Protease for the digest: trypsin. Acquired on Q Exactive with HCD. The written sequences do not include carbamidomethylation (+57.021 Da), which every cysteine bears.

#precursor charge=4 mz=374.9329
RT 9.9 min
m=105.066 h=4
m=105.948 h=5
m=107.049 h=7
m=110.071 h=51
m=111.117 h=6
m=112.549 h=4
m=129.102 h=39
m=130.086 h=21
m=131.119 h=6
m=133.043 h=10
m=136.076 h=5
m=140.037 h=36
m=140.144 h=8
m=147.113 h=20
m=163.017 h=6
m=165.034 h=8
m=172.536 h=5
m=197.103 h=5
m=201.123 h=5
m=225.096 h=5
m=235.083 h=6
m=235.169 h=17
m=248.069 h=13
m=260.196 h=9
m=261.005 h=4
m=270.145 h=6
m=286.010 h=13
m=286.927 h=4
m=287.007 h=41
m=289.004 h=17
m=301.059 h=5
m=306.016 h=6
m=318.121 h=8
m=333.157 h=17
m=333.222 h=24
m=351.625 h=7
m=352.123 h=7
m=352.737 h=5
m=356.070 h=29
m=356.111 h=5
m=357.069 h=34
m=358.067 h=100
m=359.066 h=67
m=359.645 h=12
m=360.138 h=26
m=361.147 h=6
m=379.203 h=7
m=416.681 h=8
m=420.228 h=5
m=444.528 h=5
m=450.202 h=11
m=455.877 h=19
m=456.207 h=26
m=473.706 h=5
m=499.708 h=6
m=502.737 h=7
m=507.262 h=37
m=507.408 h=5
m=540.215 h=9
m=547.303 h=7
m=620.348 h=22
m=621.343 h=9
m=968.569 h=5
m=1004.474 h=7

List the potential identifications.
- IQNHCSHLSCLK (99%)

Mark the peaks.
  110.071 immonium H
  129.102 y1-H2O
  130.086 y1-NH3
  133.043 immonium C(cam)
  147.113 y1
  260.196 y2
  379.203 y6 2+
  420.228 y3
  502.737 y8 2+
  507.262 y4
  620.348 y5
  1004.474 y8

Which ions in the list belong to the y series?
y1, y2, y3, y4, y5, y6 and y8.

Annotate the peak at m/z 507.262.
The ion at m/z 507.262 is y4, corresponding to the last 4 residues (SCLK), charge 1+.

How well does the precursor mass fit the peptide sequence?
Error in ppm: +0.1 (calculated m/z 374.9329).